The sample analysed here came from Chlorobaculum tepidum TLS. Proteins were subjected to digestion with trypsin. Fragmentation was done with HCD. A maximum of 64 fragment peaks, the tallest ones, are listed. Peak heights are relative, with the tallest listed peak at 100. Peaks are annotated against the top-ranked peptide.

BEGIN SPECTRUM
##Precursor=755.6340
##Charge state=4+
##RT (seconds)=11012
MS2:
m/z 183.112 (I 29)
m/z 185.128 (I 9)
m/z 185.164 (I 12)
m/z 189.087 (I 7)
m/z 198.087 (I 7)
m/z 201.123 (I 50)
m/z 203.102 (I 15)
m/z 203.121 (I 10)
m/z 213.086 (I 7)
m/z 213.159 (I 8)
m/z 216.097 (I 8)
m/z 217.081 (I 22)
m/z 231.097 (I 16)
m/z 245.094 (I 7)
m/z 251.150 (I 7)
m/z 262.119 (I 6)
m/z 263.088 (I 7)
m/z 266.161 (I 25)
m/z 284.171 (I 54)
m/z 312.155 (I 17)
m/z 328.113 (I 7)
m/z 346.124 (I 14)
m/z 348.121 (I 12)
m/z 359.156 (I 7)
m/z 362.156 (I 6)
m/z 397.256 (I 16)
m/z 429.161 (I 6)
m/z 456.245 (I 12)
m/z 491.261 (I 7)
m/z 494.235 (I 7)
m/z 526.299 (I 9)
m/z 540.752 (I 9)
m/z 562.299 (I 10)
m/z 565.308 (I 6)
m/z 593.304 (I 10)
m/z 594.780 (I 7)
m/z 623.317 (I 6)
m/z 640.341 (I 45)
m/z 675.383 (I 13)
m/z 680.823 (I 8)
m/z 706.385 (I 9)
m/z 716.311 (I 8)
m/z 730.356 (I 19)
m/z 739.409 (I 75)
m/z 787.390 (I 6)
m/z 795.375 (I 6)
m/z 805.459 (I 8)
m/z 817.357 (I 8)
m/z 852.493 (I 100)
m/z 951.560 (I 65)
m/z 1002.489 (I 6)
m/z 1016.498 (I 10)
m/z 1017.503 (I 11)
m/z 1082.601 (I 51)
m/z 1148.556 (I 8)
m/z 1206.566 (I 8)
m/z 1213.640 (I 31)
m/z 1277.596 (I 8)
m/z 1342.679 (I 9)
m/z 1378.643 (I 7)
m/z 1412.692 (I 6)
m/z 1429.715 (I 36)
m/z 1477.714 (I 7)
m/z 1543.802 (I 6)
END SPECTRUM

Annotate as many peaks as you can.
852.493 (y7+) | 739.409 (y6+) | 951.560 (y8+) | 284.171 (y2+) | 1082.601 (y9+) | 201.123 (b2+) | 640.341 (y5+) | 1429.715 (y12+) | 1213.640 (y10+) | 183.112 (b2-H2O+) | 266.161 (y2-H2O+) | 217.081 (int DT) | 730.356 (b13-H2O++) | 312.155 (b3-H2O+) | 231.097 (int TE) | 397.256 (y3+) | 203.102 (int TE-CO) | 346.124 (int TED) | 185.164 (int VL-CO) | 456.245 (int LVNE) | 348.121 (int SEM) | 526.299 (y4+) | 1342.679 (y11+) | 185.128 (int AI) | 216.097 (int NT) | 213.159 (int VL) | 328.113 (int TED-H2O) | 359.156 (int TEQ) | 491.261 (int KFNT) | 1477.714 (b13+) | 263.088 (int MM) | 494.235 (int NELH) | 213.086 (int TE-H2O) | 189.087 (int DT-CO) | 198.087 (int NT-H2O) | 251.150 (int LH) | 623.317 (y5-NH3+) | 787.390 (b14-NH3++) | 1412.692 (y12-NH3+) | 262.119 (int FN) | 362.156 (int MMV)

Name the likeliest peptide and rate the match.
VTEDTEQLKFNTAISEMMVLVNELHK, 99%

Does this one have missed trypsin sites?
Missed cleavage count: 1; located after K9.

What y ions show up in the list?
y2, y3, y4, y5, y6, y7, y8, y9, y10, y11 and y12.

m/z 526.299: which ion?
The peak at m/z 526.299 comes from y4+, that is, the last 4 residues (ELHK), charge 1+.

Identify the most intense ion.
The peak at m/z 852.493 comes from y7+, that is, the last 7 residues (LVNELHK), charge 1+.